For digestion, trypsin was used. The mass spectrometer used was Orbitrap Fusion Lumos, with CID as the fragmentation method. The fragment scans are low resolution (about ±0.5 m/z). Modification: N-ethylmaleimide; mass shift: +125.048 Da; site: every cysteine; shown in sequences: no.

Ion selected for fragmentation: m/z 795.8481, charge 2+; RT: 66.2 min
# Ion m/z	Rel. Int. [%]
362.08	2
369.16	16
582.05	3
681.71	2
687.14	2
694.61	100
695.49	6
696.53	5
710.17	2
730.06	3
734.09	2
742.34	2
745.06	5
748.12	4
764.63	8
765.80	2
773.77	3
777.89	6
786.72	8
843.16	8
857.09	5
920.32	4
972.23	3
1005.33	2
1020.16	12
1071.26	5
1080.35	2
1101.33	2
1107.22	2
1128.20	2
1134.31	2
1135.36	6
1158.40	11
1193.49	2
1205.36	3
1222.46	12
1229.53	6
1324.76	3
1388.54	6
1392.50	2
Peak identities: 369.16: y3 +PPR, 843.16: y7, 1071.26: y8 +C, 1128.20: y9 +G, 694.61: y11^2 +PY, 748.12: b6, 1107.22: b9 +PDF, 1222.46: b10 +D, 730.06: b6-H2O, 786.72: p-H2O^2
Leading candidate: TTPYGCPDFDPPR (99%)
Monoisotopic mass: 1589.6820 Da | Precursor mass error: -0.2 ppm | Intensity explained: 58% | Cleavages seen: 6 of 12 | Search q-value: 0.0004 | Taxon: Mus musculus | Observed mass: 1589.682 Da | Residues the ladder does not order: P3-Y4, P7-F9, P11-R13